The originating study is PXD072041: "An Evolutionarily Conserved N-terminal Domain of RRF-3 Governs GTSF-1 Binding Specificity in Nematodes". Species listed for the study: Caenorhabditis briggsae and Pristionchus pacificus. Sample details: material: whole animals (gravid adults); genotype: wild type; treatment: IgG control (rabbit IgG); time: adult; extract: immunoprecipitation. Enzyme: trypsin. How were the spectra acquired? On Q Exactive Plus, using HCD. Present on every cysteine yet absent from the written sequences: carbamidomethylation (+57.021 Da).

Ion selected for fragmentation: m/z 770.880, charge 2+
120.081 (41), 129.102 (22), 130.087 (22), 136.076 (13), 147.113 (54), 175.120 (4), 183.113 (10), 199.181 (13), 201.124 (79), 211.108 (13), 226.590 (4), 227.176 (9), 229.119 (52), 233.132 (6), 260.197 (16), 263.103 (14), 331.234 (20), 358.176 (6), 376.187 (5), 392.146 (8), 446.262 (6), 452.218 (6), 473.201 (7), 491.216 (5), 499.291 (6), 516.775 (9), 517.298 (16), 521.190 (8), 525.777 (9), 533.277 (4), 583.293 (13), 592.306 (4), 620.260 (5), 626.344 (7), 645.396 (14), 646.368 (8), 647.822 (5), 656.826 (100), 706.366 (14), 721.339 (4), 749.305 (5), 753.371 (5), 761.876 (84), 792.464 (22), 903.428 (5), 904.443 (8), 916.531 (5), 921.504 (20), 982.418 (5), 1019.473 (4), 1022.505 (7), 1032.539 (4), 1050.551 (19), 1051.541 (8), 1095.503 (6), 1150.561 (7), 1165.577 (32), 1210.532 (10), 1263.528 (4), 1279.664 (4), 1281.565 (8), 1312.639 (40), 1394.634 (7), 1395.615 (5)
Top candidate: EVFDEEFKADAIK
Reliability: 99%
Mods: none
Formula: C70H105N15O24
Calculated monoisotopic mass: 1539.7457 Da
Matched intensity: 84%
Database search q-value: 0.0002
Protein's organism: Pristionchus pacificus
Measured neutral mass: 1539.745 Da
Assignments:
120.081 41 imm(F)
129.102 22 y1-H2O
130.087 22 y1-NH3
136.076 13 unassigned
147.113 54 y1
175.120 4 unassigned
183.113 10 unassigned
199.181 13 unassigned
201.124 79 a2
211.108 13 b2-H2O
226.590 4 unassigned
227.176 9 unassigned
229.119 52 b2
233.132 6 unassigned
260.197 16 y2
263.103 14 FD internal
331.234 20 y3
358.176 6 b3-H2O
376.187 5 b3
392.146 8 FDE internal
446.262 6 y4
452.218 6 unassigned
473.201 7 b4-H2O
491.216 5 b4
499.291 6 y5-H2O
516.775 9 y9-H2O++
517.298 16 y5
521.190 8 FDEE internal
525.777 9 y9++
533.277 4 unassigned
583.293 13 y10++
592.306 4 unassigned
620.260 5 b5
626.344 7 unassigned
645.396 14 y6
646.368 8 unassigned
647.822 5 y11-H2O++
656.826 100 y11++
706.366 14 y12++
721.339 4 unassigned
749.305 5 b6
753.371 5 unassigned
761.876 84 p-H2O++
792.464 22 y7
903.428 5 unassigned
904.443 8 unassigned
916.531 5 unassigned
921.504 20 y8
982.418 5 unassigned
1019.473 4 unassigned
1022.505 7 unassigned
1032.539 4 y9-H2O
1050.551 19 y9
1051.541 8 unassigned
1095.503 6 b9
1150.561 7 unassigned
1165.577 32 y10
1210.532 10 b10
1263.528 4 unassigned
1279.664 4 unassigned
1281.565 8 b11
1312.639 40 y11
1394.634 7 b12
1395.615 5 unassigned